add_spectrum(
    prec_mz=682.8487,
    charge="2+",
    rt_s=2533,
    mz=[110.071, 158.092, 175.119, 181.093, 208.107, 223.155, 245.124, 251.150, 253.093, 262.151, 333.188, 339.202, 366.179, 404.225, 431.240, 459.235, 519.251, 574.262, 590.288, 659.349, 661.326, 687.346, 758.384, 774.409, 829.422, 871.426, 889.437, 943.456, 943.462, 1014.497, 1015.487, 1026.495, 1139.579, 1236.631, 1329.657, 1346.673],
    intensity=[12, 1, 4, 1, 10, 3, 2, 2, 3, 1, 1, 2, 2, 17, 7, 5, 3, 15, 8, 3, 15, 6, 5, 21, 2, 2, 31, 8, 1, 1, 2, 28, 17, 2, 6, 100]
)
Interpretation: QPLHDLAADAASR
Certainty: 99%
Molecular formula: C57H93N19O20
Calculated mass: 1363.6844 Da
Precursor mass error: -1.2 ppm
Matched intensity: 64%
Backbone bonds with an ion: 12 of 12
Measured neutral mass: 1363.683 Da
Termini: one end was not made by the enzyme
Marked peaks:
| m/z | ion |
|---|---|
| 110.071 | Imm-H |
| 158.092 | y1-NH3 |
| 175.119 | y1 |
| 208.107 | b2-H2O |
| 223.155 | int(LH-CO) |
| 245.124 | y2-NH3 |
| 251.150 | int(LH) |
| 253.093 | int(HD) |
| 262.151 | y2 |
| 333.188 | y3 |
| 339.202 | b3 |
| 366.179 | int(LHD) |
| 404.225 | y4 |
| 459.235 | b4-NH3 |
| 519.251 | y5 |
| 574.262 | b5-NH3 |
| 590.288 | y6 |
| 661.326 | y7 |
| 687.346 | b6-NH3 |
| 758.384 | b7-NH3 |
| 774.409 | y8 |
| 829.422 | b8-NH3 |
| 871.426 | y9-H2O |
| 889.437 | y9 |
| 943.462 | b9-H2O |
| 1014.497 | b10-H2O |
| 1015.487 | b10-NH3 |
| 1026.495 | y10 |
| 1139.579 | y11 |
| 1236.631 | y12 |

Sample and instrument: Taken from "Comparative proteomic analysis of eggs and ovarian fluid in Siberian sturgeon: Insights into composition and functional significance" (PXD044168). The sample was sourced from Acipenser baerii. Cleavage enzyme: trypsin. Which instrument? Orbitrap Exploris 480.